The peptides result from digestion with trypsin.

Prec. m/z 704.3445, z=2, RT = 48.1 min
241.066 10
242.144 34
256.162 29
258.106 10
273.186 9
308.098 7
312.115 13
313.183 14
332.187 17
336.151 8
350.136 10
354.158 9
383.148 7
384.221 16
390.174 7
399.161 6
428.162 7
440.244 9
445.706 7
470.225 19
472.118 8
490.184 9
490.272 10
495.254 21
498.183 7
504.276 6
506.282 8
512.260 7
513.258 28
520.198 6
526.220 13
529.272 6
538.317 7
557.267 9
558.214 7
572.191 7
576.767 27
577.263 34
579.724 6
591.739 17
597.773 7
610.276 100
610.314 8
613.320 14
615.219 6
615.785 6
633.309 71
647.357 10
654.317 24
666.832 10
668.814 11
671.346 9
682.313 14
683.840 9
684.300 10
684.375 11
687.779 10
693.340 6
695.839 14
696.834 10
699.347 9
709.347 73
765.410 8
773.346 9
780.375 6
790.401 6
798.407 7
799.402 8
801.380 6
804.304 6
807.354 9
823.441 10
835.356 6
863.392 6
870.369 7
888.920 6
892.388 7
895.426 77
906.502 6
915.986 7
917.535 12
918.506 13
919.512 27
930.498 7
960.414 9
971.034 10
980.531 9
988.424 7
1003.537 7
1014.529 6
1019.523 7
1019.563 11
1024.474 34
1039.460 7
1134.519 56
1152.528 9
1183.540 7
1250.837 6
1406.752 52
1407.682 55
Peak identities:
ion	m/z
b3	256.162
int QE	258.106
int ALQ	313.183
y3	332.187
b4	384.221
y4	495.254
b5	513.258
int LQEW	557.267
y9++	576.767
y9++ iso1	577.263
y5	610.276
y10++	633.309
y11++	668.814
a6	671.346
b6-NH3	682.313
precursor-NH3++	695.839
b6	699.347
y6	709.347
b7	798.407
y7	895.426
y8	1024.474
y9-H2O	1134.519
y9	1152.528
precursor	1407.682
Proposed peptides:
  AALQEWVDYANK [secure, 99%]
Monoisotopic mass: 1406.6830 Da
Share of listed intensity explained: 50%
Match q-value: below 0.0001
Stretches of unproven order: A10-K12